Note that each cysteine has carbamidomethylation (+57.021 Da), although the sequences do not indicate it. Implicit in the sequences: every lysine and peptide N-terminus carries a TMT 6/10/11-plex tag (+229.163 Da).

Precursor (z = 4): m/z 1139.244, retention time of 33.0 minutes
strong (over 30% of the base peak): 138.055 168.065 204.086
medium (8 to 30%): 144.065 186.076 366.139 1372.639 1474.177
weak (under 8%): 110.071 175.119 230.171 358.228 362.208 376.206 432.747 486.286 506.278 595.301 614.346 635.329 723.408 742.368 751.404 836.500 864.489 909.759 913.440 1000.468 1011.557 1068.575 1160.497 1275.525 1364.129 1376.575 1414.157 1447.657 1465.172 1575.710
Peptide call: QQQHLFGSNVTDCSGNFCLFR carrying about 1810 Da of N-glycan of unsettled composition
Est. probability: 0.90
Competing matches: nothing close
Measured neutral mass: 4552.947 Da
Ion assignments: 175.119 [y1] | 595.301 [y4] | 742.368 [y5] | 913.440 [y7] | 1000.468 [y8] | 1160.497 [y9] | 1275.525 [y10] | 1376.575 [y11] | 358.228 [b1] | 486.286 [b2] | 614.346 [b3] | 751.404 [b4] | 376.206 [b4^2] | 864.489 [b5] | 432.747 [b5^2] | 1011.557 [b6] | 506.278 [b6^2] | 1068.575 [b7] | 635.329 [b9^2] | 723.408 [a4] | 138.055 [HexNAc fragment] | 144.065 [HexNAc fragment] | 168.065 [HexNAc-2H2O] | 186.076 [HexNAc-H2O] | 204.086 [HexNAc] | 366.139 [HexHexNAc] | 1372.639 [Y0^2] | 1474.177 [Y1^2] | 110.071 [H immonium] | 230.171 [whole tag]

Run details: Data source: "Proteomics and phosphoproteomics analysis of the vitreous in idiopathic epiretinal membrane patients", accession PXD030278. The specimen is from Homo sapiens. Sample conditions: material: vitreous humor. Protease used: trypsin. Acquisition details: instrument Orbitrap Exploris 480, fragmentation HCD.